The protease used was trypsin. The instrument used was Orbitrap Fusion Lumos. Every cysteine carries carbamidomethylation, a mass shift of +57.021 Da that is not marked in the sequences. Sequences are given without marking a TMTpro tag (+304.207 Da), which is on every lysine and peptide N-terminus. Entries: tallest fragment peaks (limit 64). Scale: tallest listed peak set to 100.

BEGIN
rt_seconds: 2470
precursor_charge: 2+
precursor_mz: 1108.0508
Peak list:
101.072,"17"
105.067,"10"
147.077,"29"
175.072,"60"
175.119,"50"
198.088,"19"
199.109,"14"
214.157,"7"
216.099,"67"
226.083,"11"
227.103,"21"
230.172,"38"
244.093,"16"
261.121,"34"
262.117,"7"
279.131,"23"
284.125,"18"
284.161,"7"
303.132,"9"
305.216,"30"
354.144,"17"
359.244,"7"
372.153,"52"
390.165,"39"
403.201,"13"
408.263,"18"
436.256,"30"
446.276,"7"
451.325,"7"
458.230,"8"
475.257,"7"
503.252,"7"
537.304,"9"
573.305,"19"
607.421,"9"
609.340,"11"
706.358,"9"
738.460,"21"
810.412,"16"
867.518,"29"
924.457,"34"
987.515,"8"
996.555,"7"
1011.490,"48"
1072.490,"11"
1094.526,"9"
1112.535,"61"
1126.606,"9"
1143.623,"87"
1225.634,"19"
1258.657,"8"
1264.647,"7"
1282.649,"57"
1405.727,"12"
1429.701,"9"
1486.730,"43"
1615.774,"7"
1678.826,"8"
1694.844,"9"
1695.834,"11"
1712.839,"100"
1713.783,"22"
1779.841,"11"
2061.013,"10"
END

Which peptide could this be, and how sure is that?
1. MTGSEFDFEEMKR | 90%

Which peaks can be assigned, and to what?
y1 175.119 | intact tag 305.216 | a1 408.263 | b1 436.256 | b2 537.304 | y2 607.421 | y3 738.460 | b5 810.412 | y4 867.518 | y5 996.555 | b7 1072.490 | y6-17 1126.606 | y6 1143.623 | y7 1258.657 | y8 1405.727 | y11 1678.826 | y12 1779.841

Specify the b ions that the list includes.
b1, b2, b5 and b7.